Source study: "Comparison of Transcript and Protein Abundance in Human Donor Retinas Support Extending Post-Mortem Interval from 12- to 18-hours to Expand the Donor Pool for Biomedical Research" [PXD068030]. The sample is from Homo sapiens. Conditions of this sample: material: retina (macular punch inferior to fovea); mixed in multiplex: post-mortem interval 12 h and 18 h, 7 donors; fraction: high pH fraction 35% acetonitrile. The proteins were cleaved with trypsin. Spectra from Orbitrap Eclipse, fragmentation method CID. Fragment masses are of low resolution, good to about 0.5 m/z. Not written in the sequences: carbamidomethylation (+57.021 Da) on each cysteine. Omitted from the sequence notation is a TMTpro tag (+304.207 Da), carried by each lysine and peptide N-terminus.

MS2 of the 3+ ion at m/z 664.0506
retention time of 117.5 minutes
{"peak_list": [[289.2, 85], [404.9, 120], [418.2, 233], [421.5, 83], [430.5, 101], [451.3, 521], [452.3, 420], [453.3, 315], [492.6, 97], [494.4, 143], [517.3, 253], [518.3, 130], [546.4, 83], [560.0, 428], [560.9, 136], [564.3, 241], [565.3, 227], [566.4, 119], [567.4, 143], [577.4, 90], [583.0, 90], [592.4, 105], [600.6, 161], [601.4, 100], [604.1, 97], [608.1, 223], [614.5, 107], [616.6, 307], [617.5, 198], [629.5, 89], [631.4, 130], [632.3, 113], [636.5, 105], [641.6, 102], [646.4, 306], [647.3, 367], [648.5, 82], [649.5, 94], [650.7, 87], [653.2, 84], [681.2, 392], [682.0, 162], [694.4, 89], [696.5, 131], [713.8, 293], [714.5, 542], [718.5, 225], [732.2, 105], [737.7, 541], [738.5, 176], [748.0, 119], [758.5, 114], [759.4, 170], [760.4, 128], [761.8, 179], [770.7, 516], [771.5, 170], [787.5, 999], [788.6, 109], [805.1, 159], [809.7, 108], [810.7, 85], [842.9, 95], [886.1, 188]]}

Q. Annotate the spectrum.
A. y2 289.2; y4 517.3; y6 759.4; b2 546.4; b4 758.5; b7++ 560.0; b9++ 681.2; b10++ 737.7; a3 631.4; y3 or b1 418.2; b8++ or y10++ 616.6

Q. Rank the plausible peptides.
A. IQIVTQMLELVENR
Posterior probability: 98%

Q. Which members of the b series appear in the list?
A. b2, b4, b7, b9 and b10.

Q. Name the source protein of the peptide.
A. Inhibitor of growth protein 2 (ING2, Q9H160), residues 101 to 114.

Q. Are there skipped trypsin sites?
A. Zero missed sites.